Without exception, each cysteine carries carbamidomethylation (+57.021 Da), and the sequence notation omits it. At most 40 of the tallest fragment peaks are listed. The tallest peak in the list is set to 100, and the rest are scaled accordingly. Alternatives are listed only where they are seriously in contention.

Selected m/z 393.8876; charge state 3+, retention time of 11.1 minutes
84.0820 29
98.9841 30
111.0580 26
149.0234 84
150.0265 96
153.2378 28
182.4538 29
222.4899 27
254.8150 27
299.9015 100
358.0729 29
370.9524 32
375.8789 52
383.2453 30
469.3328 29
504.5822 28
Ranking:
  QENSKPIHVK | possible, 60%
Measured neutral mass: 1178.641 Da
Peak assignments:
mz,ion
84.0820,imm K-17
383.2453,y3

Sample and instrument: The biological material was derived from Bacillus atrophaeus ATCC 9372. Conditions of this sample: strain: ATCC 9372; material: spores; extract: SDS-PAGE single band, trypsin digest. The proteins had been digested by trypsin. Data were collected on Q Exactive HF.